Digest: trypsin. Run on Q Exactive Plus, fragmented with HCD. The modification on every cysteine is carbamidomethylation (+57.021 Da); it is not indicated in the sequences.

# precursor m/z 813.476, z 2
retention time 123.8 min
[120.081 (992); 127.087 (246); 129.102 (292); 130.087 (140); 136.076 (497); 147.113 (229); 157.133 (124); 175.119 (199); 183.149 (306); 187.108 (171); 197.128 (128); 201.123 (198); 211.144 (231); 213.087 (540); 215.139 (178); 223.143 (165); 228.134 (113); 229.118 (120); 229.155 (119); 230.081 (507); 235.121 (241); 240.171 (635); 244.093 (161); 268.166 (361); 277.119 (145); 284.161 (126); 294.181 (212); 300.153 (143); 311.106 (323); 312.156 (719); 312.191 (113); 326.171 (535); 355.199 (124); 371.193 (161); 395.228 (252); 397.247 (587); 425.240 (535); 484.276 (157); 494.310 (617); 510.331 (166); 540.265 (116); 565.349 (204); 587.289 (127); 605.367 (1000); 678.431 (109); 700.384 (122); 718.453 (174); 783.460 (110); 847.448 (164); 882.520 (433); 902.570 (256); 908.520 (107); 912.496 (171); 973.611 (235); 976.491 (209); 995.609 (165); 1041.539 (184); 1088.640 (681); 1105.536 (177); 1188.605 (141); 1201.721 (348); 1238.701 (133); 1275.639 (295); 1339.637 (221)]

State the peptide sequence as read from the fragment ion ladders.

In neutral form, the 2+ precursor at m/z 813.476 has a mass of 1624.937 Da.

y fragments, read from the C-terminus, starting with one water and one proton (19.018):
y1 147.113: +128.095 = K
y2 294.181: +147.068 = F
y3 395.228: +101.047 = T
y5 605.367: +210.139 = a gap that may be L/I + P (this step gives no order)
y6 718.453: +113.086 = L/I
y8 902.570: +184.117 = a gap that may be A + L/I (this step gives no order)
y9 973.611: +71.041 = A
y10 1088.640: +115.029 = a gap consistent with D
y11 1201.721: +113.081 = L/I
Remaining mass between the last y ion and MH+: 424.22 = a gap (residues unknown)

b ladder, starting at 1.007 for a proton, read from the N-terminus:
b2 211.144: +210.137 = a gap that may be L/I + P (this step gives no order)
b3 326.171: +115.027 = D
b4 425.240: +99.069 = V
b? 908.520: +483.280 = a gap (residues unknown)

Sequence with mass gaps: [gap 210.137]DVL[gap 115.029]A[gap 184.117]L[gap 210.139]TFK. Leu and Ile weigh the same, so both are written L.

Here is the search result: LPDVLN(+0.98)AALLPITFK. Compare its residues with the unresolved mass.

LP weighs 210.137, for the gap of 210.137.
N(+0.98) weighs 115.027, for the gap of 115.029.
AL weighs 184.121, for the gap of 184.117.
PI weighs 210.137, for the gap of 210.139.
Calculated mass 1624.944 Da; observed 1624.937 Da.

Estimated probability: 0.99
Fragment annotation: imm. F 120.08 | y1-H2O 129.10 | y1-NH3 130.09 | y1 147.11 | a2 183.15 | b2 211.14 | y2 294.18 | internal LN(+0.98)A 300.15 | internal PDV 312.16 | internal PIT 312.19 | b3 326.17 | internal LN(+0.98)AA 371.19 | y3 395.23 | a4 397.25 | b4 425.24 | internal PDVLN(+0.98) 540.27 | y5 605.37 | y6 718.45 | y8 902.57 | b9 908.52 | y9 973.61 | y10 1088.64 | y11 1201.72